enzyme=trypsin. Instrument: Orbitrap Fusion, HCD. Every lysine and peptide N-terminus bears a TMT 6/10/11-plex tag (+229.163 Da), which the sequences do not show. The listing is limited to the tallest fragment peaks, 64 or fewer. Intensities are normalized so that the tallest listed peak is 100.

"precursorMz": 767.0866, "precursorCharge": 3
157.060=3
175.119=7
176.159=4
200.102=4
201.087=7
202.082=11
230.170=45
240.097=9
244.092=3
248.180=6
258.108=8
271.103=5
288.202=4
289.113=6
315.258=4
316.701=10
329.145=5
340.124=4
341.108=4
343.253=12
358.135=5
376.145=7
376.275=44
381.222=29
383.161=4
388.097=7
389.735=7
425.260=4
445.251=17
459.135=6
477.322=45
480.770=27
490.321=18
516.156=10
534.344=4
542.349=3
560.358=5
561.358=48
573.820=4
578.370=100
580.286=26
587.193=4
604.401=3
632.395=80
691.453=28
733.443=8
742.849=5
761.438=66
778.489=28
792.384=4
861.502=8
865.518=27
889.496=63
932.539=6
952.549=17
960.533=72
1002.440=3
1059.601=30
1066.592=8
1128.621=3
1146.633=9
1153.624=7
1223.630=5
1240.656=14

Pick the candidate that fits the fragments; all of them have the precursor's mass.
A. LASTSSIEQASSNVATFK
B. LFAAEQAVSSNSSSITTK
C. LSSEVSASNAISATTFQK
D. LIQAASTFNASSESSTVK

LFAAEQAVSSNSSSITTK, candidate B. For the b and y ions, the match counts are 4 for A, 19 for B, 2 for C and 2 for D.

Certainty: firm, 99%
Peak annotations: 376.275 [y1 +K], 477.322 [y2 +T], 578.370 [y3 +T], 691.453 [y4 +I], 778.489 [y5 +S], 865.518 [y6 +S], 952.549 [y7 +S], 1066.592 [y8 +N], 1153.624 [y9 +S], 1240.656 [y10 +S], 343.253 [b1 +L], 490.321 [b2 +F], 561.358 [b3 +A], 632.395 [b4 +A], 761.438 [b5 +E], 889.496 [b6 +Q], 960.533 [b7 +A], 1059.601 [b8 +V], 1146.633 [b9 +S], 560.358 [y3-H2O], 1223.630 [y10-NH3], 1128.621 [b9-H2O], 315.258 [a1], 604.401 [a4], 733.443 [a5], 861.502 [a6], 932.539 [a7], 200.102 [internal QA], 201.087 [internal AE], 202.082 [internal SN], 240.097 [internal EQ-H2O], 258.108 [internal EQ], 271.103 [internal SSN-H2O], 289.113 [internal SSN], 329.145 [internal AEQ], 376.145 [internal SSNS], 230.170 [tag ion]